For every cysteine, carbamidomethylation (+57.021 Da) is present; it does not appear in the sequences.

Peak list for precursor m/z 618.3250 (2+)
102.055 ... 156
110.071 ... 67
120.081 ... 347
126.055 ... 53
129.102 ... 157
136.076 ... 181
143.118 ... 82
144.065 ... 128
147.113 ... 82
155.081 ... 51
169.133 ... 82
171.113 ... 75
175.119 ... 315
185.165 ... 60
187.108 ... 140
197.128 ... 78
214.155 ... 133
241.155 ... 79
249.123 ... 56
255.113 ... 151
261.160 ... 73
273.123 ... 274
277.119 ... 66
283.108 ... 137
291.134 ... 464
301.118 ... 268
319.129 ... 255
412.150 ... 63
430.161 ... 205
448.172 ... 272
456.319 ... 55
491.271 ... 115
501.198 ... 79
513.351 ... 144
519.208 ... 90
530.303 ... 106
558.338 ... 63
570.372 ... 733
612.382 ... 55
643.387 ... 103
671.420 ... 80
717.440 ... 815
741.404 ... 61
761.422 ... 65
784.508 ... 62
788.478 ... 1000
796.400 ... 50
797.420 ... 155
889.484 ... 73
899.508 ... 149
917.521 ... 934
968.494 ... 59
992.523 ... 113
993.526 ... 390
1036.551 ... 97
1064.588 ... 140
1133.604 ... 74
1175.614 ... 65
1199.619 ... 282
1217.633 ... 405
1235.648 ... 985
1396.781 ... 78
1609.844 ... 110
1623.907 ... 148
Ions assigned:
  175.119 y1
  513.351 y4
  570.372 y5
  717.440 y6
  788.478 y7
  917.521 y8
  1064.588 y9
  319.129 b2
  448.172 b3
  519.208 b4
  899.508 y8-H2O
  301.118 b2-H2O
  430.161 b3-H2O
  501.198 b4-H2O
  144.065 a1
  291.134 a2
  1235.648 precursor
  155.081 GP internal
  249.123 FE-CO internal
  277.119 FE internal
  102.055 imm E
  120.081 imm F
Assignment: [Acetyl]-EFEAFGPIKR, more likely than not

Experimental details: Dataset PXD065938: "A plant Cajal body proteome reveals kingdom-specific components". This one is from Nicotiana benthamiana. Sample conditions: material: leaf nuclear fractions and isolated Cajal bodies; extract: fluorescence-activated sorted nuclei and particles, crosslink reversed; method: label-free, Orbitrap Exploris 480, top20 HCD; pooled peak list. Enzymatic digestion was performed using trypsin. Charge deconvolution was applied to those fragments whose charge was readable.